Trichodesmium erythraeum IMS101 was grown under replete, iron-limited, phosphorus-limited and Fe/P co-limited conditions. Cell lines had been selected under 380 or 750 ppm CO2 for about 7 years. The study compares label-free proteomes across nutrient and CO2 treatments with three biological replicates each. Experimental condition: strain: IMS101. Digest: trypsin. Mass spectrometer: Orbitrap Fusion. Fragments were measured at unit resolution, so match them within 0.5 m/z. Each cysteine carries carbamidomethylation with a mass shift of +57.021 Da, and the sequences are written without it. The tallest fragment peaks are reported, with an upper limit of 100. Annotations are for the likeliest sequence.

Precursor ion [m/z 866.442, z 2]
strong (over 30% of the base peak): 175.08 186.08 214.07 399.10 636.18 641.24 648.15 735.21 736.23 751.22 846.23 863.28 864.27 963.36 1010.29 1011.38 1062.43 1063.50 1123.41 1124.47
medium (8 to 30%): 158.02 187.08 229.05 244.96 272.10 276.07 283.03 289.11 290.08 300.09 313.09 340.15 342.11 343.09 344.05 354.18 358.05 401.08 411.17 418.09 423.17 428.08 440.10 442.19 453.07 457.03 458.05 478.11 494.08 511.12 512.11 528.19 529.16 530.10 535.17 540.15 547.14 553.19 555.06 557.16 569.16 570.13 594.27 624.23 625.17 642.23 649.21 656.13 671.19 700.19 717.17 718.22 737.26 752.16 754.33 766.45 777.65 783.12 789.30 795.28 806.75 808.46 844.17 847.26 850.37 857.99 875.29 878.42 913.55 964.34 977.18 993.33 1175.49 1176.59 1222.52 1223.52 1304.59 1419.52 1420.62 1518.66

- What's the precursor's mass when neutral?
  1730.869 Da, calculated as (m/z − 1.00728) × 2.

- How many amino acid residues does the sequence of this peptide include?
  16 residues long.

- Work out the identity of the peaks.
  175.08: y1
290.08: y2
478.11: y4
535.17: y5
636.18: y6
751.22: y7
864.27: y8
963.36: y9
1062.43: y10
1175.49: y11
1304.59: y12
1419.52: y13
1518.66: y14
214.07: b2
313.09: b3
428.08: b4
557.16: b5
158.02: y1-NH3
411.17: b4-NH3
540.15: b5-NH3
850.37: b8-H2O
186.08: a2
752.16: y7 M+1
964.34: y9 M+1
1063.50: y10 M+1
1176.59: y11 M+1
1420.62: y13 M+1

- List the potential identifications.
  NVVDEIVVLDTGSTDR (firm, 99%)

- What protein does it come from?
  Glycosyl transferase, family 2 (Tery_3371, Q10Z51), residues 25 to 40.

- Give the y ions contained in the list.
  y1, y2, y4, y5, y6, y7, y8, y9, y10, y11, y12, y13 and y14.